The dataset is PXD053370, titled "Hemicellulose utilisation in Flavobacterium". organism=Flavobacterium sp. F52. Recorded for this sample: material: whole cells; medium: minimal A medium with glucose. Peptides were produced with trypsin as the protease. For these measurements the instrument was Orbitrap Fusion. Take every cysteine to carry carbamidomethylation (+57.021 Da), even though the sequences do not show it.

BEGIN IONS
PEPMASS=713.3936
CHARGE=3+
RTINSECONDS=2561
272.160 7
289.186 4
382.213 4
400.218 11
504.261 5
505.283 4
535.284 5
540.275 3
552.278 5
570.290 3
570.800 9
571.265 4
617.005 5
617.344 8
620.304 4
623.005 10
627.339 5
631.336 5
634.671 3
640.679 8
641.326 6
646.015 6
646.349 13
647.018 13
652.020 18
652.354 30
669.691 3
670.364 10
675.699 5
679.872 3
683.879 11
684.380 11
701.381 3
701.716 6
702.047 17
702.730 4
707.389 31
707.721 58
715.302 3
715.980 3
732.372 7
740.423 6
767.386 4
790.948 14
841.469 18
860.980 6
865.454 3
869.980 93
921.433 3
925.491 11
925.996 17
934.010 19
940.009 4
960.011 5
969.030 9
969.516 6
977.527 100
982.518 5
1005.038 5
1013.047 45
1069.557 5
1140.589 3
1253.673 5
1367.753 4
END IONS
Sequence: IASQGTTILLASHLLDEVEK (99%)
Monoisotopic mass: 2137.1630 Da
Fragment matches: 272.160 [b3], 382.213 [b4-H2O], 400.218 [b4], 504.261 [y4], 535.284 [y9++], 540.275 [b6-H2O], 570.800 [y10++], 623.005 [y17+++], 627.339 [y11++], 641.326 [b7-H2O], 652.020 [y18+++], 652.354 [y18+++ 13C], 675.699 [y19+++], 683.879 [y12++], 684.380 [y12++ 13C], 707.389 [precursor-H2O+++], 707.721 [precursor-NH3+++], 732.372 [y6], 740.423 [y13++], 790.948 [y14++], 841.469 [y15++], 860.980 [y16-H2O++], 869.980 [y16++], 925.491 [y17-NH3++], 925.996 [y17-NH3++ 13C], 934.010 [y17++], 977.527 [y18++], 982.518 [y8], 1013.047 [y19++], 1069.557 [y9], 1140.589 [y10], 1253.673 [y11]